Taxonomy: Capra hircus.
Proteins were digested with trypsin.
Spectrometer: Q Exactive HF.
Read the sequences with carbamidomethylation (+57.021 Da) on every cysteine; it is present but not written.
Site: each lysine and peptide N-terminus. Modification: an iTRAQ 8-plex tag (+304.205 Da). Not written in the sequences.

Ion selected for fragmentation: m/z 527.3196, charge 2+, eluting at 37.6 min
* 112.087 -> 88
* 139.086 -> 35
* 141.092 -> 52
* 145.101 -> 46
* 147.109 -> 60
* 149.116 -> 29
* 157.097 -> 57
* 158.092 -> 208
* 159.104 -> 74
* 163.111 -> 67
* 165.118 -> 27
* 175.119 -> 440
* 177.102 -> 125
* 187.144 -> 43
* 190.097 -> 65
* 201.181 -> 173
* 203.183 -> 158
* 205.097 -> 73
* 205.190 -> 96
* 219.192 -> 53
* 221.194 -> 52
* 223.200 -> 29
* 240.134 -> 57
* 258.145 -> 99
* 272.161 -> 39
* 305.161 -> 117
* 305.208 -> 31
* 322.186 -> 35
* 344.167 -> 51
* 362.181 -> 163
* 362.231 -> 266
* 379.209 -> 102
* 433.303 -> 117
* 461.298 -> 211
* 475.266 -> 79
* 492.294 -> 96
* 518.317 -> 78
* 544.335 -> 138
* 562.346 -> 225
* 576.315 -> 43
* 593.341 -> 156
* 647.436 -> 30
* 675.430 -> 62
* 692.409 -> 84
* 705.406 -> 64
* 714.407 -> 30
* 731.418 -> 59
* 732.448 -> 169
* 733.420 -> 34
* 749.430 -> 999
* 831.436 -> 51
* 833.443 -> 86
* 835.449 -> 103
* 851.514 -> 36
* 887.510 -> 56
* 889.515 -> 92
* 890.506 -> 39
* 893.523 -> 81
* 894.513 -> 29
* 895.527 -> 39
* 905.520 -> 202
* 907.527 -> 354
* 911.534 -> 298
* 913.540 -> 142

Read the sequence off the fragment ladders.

Precursor m/z 527.3196, charge 2+, neutral mass 1052.625 Da.

y ladder, starting at 19.018 for water plus a proton, read from the C-terminus:
y1 175.119: +156.101 = R
y2 322.186: +147.067 = F
y3 379.209: +57.023 = G
y4 492.294: +113.085 = L/I
y5 593.341: +101.047 = T
y6 692.409: +99.068 = V
From the end of the y ladder to the whole peptide (MH+): 361.22 = G with the terminal +304.21

b series read N-terminus first; origin at a proton (1.007):
b1 362.231: +361.224 = G with the terminal +304.21
b2 461.298: +99.067 = V
b3 562.346: +101.048 = T
b4 675.430: +113.084 = L/I
b5 732.448: +57.018 = G
From the last b ion to the whole peptide (MH+ - H2O): 303.17 = a gap that could be F + R

Assigned peptide GVTLGFR, theoretical mass 1052.629 Da. The masses do not tell L from I, so that choice is not read from the ladders.

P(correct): 0.99
Assignments: 112.087 -> R-NH3 immonium; 158.092 -> y1-NH3; 175.119 -> y1; 272.161 -> int TLG; 305.161 -> y2-NH3; 322.186 -> y2; 362.181 -> y3-NH3; 362.231 -> b1; 379.209 -> y3; 433.303 -> a2; 461.298 -> b2; 475.266 -> y4-NH3; 492.294 -> y4; 518.317 -> prec-H2O^2; 544.335 -> b3-H2O; 562.346 -> b3; 576.315 -> y5-NH3; 593.341 -> y5; 647.436 -> a4; 675.430 -> b4; 692.409 -> y6; 732.448 -> b5